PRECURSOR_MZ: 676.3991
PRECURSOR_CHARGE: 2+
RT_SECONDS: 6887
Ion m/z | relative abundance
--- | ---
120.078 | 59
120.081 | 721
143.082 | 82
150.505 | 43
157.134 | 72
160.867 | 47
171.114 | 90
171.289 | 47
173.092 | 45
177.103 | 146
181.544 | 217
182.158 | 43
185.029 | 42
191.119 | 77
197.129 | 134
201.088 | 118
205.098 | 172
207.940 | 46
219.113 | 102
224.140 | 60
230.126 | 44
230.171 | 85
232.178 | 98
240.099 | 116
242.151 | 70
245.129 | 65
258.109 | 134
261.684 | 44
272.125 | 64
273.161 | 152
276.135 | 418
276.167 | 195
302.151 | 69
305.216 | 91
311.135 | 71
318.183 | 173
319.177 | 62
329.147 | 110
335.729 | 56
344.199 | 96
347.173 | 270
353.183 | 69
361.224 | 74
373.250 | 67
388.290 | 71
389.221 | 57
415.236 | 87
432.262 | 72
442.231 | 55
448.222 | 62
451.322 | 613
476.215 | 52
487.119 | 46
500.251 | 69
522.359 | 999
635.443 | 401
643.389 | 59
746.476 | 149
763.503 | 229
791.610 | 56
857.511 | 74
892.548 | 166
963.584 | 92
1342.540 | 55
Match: IGFAAEQLAK[+304.2071], confident
Mods: a TMTpro tag on K10 | Calculated monoisotopic mass: 1350.7832 Da | Precursor error: +0.3 ppm | Matched intensity: 69% | Backbone bonds with an ion: 8 of 9 | Protein: Dolichyl-diphosphooligosaccharide--protein glycosyltransferase subunit TUSC3 (Tusc3, Q8BTV1) | Species: Mus musculus | Neutral mass: 1350.784 Da | Stretches of unproven order: I1-G2
Fragment annotation:
mz,ion
120.081,imm(F)
143.082,int AA
171.114,b2
173.092,int AE-CO
177.103,int GF-CO
191.119,int FA-CO
201.088,int AE
205.098,int GF
219.113,int FA
240.099,int EQ-H2O
242.151,int QL
258.109,int EQ
272.125,int AAE
276.135,int GFA
305.216,cleaved tag
311.135,int AEQ-H2O
318.183,b3
329.147,int AEQ
347.173,int GFAA
361.224,a4
389.221,b4
442.231,int AEQL
451.322,y1
522.359,y2
635.443,y3
746.476,y4-NH3
763.503,y4
892.548,y5
963.584,y6

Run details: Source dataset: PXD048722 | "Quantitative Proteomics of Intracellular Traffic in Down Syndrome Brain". The biological source of the sample is Mus musculus. Cortex synaptic (Triton-insoluble) fraction; urea/thiourea extraction, barocycler trypsin digestion, TMTpro 16plex labelling, high-pH reversed-phase fractionation with concatenation; nanoLC C18 on Orbitrap Eclipse with FAIMS (CV -45/-60/-75), HCD MS2. Conditions of this sample: strain: Ts65Dn x B6C3F1 offspring; material: cerebral cortex synaptic fraction; extract: Triton-insoluble synaptic fraction. Protease used: trypsin.